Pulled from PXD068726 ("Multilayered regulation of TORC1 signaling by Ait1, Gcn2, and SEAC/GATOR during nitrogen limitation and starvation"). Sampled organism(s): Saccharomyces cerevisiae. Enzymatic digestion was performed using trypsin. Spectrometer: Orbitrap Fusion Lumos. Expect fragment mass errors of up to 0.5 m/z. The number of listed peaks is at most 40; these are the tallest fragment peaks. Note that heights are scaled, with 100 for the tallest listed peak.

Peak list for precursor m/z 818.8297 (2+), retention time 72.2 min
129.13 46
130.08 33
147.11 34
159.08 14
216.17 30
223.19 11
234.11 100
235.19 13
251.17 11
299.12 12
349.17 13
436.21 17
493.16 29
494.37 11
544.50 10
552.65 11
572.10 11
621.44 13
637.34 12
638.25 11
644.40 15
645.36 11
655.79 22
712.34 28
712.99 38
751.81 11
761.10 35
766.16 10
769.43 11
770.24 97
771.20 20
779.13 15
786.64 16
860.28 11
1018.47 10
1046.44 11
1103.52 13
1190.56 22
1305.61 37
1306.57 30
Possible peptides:
#1 DNS[Phospho]FRGGSGWGSDSK (0.55)
#2 DNSFRGGS[Phospho]GWGSDSK (0.45)
Same sequence; the site is what is uncertain.
From protein: ATP-dependent RNA helicase DED1 (DED1, P06634)
Protein positions: 574-588
Taxon: Saccharomyces cerevisiae
Measured neutral mass: 1635.645 Da
Matched peaks (first sequence): 129.13 -> y1-H2O, 147.11 -> y1, 159.08 -> Imm-W, 216.17 -> y2-H2O, 234.11 -> y2, 299.12 -> b3-H3PO4, 349.17 -> y3, 436.21 -> y4, 493.16 -> y5, 712.34 -> y14-H3PO4^2+, 761.10 -> y14^2+, 770.24 -> precursor-H3PO4^2+, 860.28 -> b9-H3PO4, 1046.44 -> b10-H3PO4, 1103.52 -> b11-H3PO4, 1190.56 -> b12-H3PO4, 1305.61 -> b13-H3PO4, 1306.57 -> b13-H3PO4 M+1